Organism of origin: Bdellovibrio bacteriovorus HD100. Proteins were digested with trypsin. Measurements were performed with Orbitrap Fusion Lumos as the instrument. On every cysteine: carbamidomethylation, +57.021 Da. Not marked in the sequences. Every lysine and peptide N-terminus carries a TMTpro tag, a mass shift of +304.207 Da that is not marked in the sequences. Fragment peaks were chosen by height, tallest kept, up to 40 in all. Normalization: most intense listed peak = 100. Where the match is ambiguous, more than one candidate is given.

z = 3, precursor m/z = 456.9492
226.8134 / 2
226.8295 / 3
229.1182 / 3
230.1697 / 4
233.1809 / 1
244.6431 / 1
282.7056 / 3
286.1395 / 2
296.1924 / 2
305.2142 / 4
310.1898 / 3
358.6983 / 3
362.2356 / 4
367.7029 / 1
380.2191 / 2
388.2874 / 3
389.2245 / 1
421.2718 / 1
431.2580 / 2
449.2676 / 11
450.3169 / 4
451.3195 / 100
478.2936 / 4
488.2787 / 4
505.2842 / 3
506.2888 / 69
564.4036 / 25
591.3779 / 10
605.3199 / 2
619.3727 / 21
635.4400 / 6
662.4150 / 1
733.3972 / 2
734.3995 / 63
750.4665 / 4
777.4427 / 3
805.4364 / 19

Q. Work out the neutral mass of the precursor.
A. Neutral mass = 3 × (m/z − 1.00728) = 1367.826 Da.

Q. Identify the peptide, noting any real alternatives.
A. GSGIDALK
Assignment confidence: secure, 99%

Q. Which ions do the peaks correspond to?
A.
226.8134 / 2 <?>
226.8295 / 3 <?>
229.1182 / 3 <int(ID)>
230.1697 / 4 <?>
233.1809 / 1 <?>
244.6431 / 1 <?>
282.7056 / 3 <y2 2+>
286.1395 / 2 <int(GID)>
296.1924 / 2 <?>
305.2142 / 4 <cleaved tag>
310.1898 / 3 <?>
358.6983 / 3 <?>
362.2356 / 4 <b1>
367.7029 / 1 <?>
380.2191 / 2 <?>
388.2874 / 3 <?>
389.2245 / 1 <?>
421.2718 / 1 <a2>
431.2580 / 2 <b2-H2O>
449.2676 / 11 <b2>
450.3169 / 4 <?>
451.3195 / 100 <y1>
478.2936 / 4 <a3>
488.2787 / 4 <b3-H2O>
505.2842 / 3 <?>
506.2888 / 69 <b3>
564.4036 / 25 <y2>
591.3779 / 10 <a4>
605.3199 / 2 <?>
619.3727 / 21 <b4>
635.4400 / 6 <y3>
662.4150 / 1 <?>
733.3972 / 2 <?>
734.3995 / 63 <b5>
750.4665 / 4 <y4>
777.4427 / 3 <a6>
805.4364 / 19 <b6>

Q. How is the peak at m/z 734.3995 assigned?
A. Peak at m/z 734.3995, assigned b5: the first 5 residues (GSGID), charge 1+.